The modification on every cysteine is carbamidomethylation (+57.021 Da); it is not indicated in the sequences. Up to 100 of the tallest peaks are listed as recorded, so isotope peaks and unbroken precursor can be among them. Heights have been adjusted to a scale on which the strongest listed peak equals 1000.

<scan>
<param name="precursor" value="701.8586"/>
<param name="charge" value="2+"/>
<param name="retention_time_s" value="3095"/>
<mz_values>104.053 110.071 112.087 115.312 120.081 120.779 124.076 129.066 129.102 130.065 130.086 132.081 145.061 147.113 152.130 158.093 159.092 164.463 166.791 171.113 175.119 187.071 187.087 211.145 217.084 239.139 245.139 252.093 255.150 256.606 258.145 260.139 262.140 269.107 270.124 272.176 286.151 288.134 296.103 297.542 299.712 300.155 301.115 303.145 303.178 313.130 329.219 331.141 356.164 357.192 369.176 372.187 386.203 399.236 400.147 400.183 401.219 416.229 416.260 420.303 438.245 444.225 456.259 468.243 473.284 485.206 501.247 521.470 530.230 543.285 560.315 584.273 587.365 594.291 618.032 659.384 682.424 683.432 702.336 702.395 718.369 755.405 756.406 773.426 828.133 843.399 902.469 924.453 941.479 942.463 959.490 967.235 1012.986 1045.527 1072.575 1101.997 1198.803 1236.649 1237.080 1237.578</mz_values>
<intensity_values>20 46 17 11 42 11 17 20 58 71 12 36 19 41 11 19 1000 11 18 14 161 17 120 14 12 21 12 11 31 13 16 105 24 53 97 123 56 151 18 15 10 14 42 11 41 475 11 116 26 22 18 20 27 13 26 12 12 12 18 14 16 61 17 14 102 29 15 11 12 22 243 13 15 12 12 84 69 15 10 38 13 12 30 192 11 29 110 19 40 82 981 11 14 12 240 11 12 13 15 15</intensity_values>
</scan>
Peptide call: [Carbamyl]-TWIGENVSGLQR, very strong
Formula: C60H95N19O20
Explained intensity: 71%
Protein match: Coactosin-like protein (COTL1, Q14019)
Residues: 80-91
Species: Homo sapiens
Measured neutral mass: 1401.703 Da
Residues the ladder does not order: none
Ions assigned:
R-NH3 immonium: 112.09
b1+: 145.06
y1-NH3+: 158.09
W immonium: 159.09
internal IG: 171.11
y1+: 175.12
internal GE: 187.07
internal SGL: 258.15
y2-NH3+: 286.15
internal IGE: 300.16
internal GEN: 301.12
a2+: 303.15
y2+: 303.18
b2-H2O+: 313.13
b2+: 331.14
internal WIG: 357.19
internal SGLQ: 386.20
y3-NH3+: 399.24
internal GENV: 400.18
a3+: 416.23
y3+: 416.26
b3+: 444.23
y4-NH3+: 456.26
y4+: 473.28
b4+: 501.25
y5-NH3+: 543.29
y5+: 560.32
y6+: 659.38
y7-NH3+: 756.41
y7+: 773.43
b7+: 843.40
y8+: 902.47
y9-H2O+: 941.48
y9-NH3+: 942.46
y9+: 959.49
y10+: 1072.58

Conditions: Species sampled: Homo sapiens. Conditions of this sample: clinical group: histologically normal; time: adult; material: CD4+ T cells; extract: basic reversed-phase peptide fractionation; method: basic reversed-phase fractionation, LTQ Orbitrap Velos; fraction: 11. Fragmentation method: HCD.